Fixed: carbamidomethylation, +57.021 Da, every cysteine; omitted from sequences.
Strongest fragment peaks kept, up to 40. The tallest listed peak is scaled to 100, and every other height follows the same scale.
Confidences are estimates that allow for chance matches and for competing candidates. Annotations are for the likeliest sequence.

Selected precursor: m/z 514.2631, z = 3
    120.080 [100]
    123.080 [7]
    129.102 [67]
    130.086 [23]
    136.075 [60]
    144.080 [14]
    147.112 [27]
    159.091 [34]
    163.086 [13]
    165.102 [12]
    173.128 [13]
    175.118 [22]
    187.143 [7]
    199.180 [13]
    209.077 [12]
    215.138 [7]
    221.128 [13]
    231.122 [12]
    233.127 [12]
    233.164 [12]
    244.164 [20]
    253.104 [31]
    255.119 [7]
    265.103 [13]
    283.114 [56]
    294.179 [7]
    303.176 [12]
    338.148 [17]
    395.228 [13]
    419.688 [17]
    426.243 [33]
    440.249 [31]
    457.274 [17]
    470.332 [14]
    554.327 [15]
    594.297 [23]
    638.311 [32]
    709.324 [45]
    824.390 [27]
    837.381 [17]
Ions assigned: 147.11 y1 +K, 294.18 y2 +F, 395.23 y3 +T, 638.31 y5 +NE, 824.39 y6 +W, 457.27 b4, 554.33 b5 +P, 129.10 y1-18, 130.09 y1-17, 440.25 b4-17, 187.14 TL-28 internal, 215.14 TL internal, 120.08 F immonium, 136.08 Y immonium, 159.09 W immonium
Peptide: KTLNPYWNETFK
Posterior probability: 99%
Other possibilities: none
Modified residues: none
Chemical formula: C73H105N17O20
Bond coverage: 7 of 11
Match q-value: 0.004
Protein: E3 ubiquitin-protein ligase RSP5 (RSP5, P39940)
Protein's organism: Saccharomyces cerevisiae
Precursor neutral mass: 1539.767 Da

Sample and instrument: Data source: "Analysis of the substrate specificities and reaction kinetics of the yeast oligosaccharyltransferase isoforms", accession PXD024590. Derived from Saccharomyces cerevisiae. The sample: strain: BY4742 derivative; material: purified oligosaccharyltransferase complex; genotype: OST3 complex only (ost6 deletion, OST3 overexpression, OST4-1D4 tag); extract: tryptic peptides, EndoH deglycosylated. The protease used was trypsin. Spectra were acquired by HCD fragmentation; the instrument was Q Exactive.